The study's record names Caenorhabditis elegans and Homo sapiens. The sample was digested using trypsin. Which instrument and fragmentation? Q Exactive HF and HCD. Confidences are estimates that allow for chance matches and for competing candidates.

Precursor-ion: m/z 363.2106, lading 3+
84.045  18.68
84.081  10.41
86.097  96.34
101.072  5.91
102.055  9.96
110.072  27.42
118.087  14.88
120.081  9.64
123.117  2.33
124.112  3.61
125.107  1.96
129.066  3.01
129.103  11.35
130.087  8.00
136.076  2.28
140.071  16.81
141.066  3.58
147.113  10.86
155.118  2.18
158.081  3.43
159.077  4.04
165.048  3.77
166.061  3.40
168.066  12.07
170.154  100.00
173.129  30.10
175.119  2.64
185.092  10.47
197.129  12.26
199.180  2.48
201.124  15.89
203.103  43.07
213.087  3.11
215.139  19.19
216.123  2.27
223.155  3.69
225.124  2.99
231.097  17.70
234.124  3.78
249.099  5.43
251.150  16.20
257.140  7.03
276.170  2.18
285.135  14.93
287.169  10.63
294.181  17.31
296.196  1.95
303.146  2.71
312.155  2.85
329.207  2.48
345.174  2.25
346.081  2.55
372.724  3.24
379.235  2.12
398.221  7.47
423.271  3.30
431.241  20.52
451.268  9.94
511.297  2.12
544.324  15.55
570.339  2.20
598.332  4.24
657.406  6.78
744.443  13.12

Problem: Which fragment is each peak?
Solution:
147.113 y1 +K
294.181 y2 +F
431.241 y3 +H
216.123 y3++
544.324 y4 +L
657.406 y5 +I
329.207 y5++
744.443 y6 +S
372.724 y6++
231.097 b2 +TE
129.103 y1-H2O
130.087 y1-NH3
276.170 y2-H2O
213.087 b2-H2O
203.103 a2
173.129 internal-LS-CO
201.124 internal-LS
223.155 internal-LH-CO
251.150 internal-LH
257.140 internal-HF-CO
285.135 internal-HF
398.221 internal-LHF
451.268 internal-SILH
84.045 imm. E-H2O
84.081 imm. K-NH3
86.097 imm. L/I
102.055 imm. E
110.072 imm. H
120.081 imm. F

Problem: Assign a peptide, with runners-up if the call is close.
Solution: TELSILHFK (confidence 0.99)

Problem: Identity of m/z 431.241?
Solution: At m/z 431.241 the ion is y3, which denotes the last 3 residues (HFK), charge 1+.

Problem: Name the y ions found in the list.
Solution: y1, y2, y3, y4, y5 and y6.